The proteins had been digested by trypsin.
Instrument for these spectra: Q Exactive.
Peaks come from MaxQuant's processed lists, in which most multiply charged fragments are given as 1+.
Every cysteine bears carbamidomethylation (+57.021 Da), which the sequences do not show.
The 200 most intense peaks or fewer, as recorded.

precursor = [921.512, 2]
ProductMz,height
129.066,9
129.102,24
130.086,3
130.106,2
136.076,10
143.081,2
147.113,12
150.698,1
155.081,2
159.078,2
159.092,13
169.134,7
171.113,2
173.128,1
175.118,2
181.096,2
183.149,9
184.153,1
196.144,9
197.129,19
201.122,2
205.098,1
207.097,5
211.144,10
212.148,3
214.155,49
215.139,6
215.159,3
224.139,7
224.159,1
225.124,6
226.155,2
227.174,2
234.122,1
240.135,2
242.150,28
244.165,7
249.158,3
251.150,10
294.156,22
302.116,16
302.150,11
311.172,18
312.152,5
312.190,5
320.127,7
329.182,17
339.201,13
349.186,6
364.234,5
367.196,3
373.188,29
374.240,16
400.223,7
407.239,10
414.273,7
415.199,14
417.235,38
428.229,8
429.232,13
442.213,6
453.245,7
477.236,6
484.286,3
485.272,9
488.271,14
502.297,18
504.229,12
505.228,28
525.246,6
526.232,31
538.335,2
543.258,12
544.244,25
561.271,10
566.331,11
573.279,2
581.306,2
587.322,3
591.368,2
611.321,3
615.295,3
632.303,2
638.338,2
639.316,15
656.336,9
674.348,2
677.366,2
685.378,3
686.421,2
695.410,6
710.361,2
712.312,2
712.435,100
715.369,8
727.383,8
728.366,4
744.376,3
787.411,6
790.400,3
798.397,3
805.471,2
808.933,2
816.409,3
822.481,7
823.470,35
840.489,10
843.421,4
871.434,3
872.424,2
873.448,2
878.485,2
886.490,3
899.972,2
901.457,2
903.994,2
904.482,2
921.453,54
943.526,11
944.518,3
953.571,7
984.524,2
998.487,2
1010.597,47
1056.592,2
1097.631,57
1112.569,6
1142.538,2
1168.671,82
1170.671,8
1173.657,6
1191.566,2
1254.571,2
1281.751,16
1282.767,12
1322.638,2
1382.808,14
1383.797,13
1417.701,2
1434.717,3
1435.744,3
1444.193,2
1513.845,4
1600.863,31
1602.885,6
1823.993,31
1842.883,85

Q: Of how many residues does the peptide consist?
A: The peptide has 17 residues.

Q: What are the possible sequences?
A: QISMTIASGIQPIQNLK (confidence 0.99)

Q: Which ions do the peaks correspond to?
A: 129.102 y1-H2O, 130.086 y1-NH3, 130.106 y1-H2O isotope, 147.113 y1, 171.113 internal-GI, 173.128 internal-IS-CO, 183.149 internal-PI-CO, 184.153 internal-PI-CO isotope, 197.129 internal-TI-H2O, 201.122 internal-IS, 211.144 internal-PI, 212.148 internal-PI isotope, 214.155 a2, 215.139 internal-TI, 215.159 a2 isotope, 224.139 b2-H2O, 225.124 b2-NH3, 242.150 b2, 302.116 internal-SMT-H2O, 311.172 b3-H2O, 312.152 b3-NH3, 320.127 internal-SMT, 329.182 b3, 339.201 internal-IQP, 374.240 y3, 442.213 b4-H2O, 453.245 internal-PIQN, 484.286 y4-H2O, 485.272 y4-NH3, 502.297 y4, 543.258 b5-H2O, 544.244 b5-NH3, 561.271 b5, 566.331 internal-PIQNL, 674.348 b6, 695.410 y6-NH3, 712.435 y6, 727.383 b7-H2O, 728.366 b7-NH3, 823.470 y7-NH3, 840.489 y7, 871.434 b9-H2O, 872.424 b9-NH3, 953.571 y8, 984.524 b10-H2O, 1010.597 y9, 1097.631 y10, 1112.569 b11-H2O, 1168.671 y11, 1281.751 y12, 1382.808 y13, 1513.845 y14, 1600.863 y15

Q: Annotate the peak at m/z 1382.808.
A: Peak m/z 1382.808 -> y13: the last 13 residues (TIASGIQPIQNLK), charge 1+.

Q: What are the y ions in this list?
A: y1, y3, y4, y6, y7, y8, y9, y10, y11, y12, y13, y14 and y15.

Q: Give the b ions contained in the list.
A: b2, b3, b5 and b6.